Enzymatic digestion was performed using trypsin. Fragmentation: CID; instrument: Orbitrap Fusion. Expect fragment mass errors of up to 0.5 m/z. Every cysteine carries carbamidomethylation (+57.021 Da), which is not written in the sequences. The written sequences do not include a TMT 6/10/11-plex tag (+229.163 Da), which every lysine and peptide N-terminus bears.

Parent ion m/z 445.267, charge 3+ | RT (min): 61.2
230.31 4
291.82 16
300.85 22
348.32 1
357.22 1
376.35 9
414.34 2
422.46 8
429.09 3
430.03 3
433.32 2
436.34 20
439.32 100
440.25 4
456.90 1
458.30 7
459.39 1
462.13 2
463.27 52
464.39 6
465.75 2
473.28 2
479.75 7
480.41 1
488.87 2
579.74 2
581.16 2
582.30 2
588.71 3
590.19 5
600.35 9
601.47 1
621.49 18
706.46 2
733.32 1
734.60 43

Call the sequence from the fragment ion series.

The neutral mass calculated from the precursor m/z 445.267 and charge 3+ is 1332.779 Da.

y series read C-terminus first; origin at water plus a proton (19.018):
y1 376.35: +357.33 = K(+229.16)
y2 463.27: +86.92 = S
y3 600.35: +137.08 = H
From the end of the y ladder to the whole peptide (MH+): 733.44 = tentatively F + K(+229.16), or K(+229.16) + M(+15.99), after taking off the terminal +229.16, order unknown

b series, N-terminal residue first, counted from a proton (1.007):
b2 458.30: +457.29 = tentatively D + L/I, or E + V, or M + P, or N + N, after taking off the terminal +229.16, order unknown
b3 621.49: +163.19 = Y
b4 734.60: +113.11 = L/I
Gap between the last b ion and the whole peptide (MH+, less water): 581.18 = a gap (residues unknown)

Combined: [457.29]YLHSK. These steps give only the mass of each gap. Mass does not tell L from I, so L stands for either.

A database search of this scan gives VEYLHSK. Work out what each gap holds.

[TMT6plex]-VE accounts for the 457.29 gap (calc. 457.274).
The peptide's calculated mass is 1332.781 Da.

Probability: 99%
Interpreted peaks: 300.85 = y3(2+), 376.35 = y1, 436.34 = b5(2+), 458.30 = b2, 459.39 = b2+i, 463.27 = y2, 464.39 = y2+i, 479.75 = b6(2+), 582.30 = y3-H2O, 600.35 = y3, 601.47 = y3+i, 621.49 = b3, 734.60 = b4